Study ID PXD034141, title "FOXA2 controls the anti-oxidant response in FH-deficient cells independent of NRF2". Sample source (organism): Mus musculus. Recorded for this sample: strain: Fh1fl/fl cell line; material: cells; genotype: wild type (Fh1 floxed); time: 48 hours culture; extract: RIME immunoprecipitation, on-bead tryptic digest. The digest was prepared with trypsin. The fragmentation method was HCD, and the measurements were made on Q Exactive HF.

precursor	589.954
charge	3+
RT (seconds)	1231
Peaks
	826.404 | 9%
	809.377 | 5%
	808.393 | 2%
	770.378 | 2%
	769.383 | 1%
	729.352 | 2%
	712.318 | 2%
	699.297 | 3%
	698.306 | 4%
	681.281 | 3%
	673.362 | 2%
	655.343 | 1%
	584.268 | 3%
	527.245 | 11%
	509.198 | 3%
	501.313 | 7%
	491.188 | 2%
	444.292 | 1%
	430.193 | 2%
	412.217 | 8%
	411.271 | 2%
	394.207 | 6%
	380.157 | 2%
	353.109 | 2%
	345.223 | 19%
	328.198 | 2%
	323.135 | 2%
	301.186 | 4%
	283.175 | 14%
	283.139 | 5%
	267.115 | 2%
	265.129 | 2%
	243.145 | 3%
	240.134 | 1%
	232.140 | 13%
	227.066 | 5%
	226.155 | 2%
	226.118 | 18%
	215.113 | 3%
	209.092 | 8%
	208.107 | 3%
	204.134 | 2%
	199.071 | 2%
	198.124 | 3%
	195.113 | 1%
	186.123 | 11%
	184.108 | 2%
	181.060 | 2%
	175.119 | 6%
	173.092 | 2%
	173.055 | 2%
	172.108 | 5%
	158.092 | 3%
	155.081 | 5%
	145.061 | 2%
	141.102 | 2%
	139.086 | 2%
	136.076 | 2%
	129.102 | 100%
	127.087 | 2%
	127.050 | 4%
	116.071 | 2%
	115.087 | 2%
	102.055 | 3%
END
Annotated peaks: 129.102 = y(1)-18, 136.076 = imm Y, 226.155 = y(2)-18, 283.175 = y(3)-18, 301.186 = y(3), 412.217 = y(4)-17, 584.268 = b(10)^2, 698.306 = y(7)-17, 770.378 = b(6)
Proposed peptide: LYSMKFQGPDNGQGPK at M+1
Certainty: 25%
Could also be: something else (prob. 75%)
Measured neutral mass: 1766.840 Da (M+1 peak)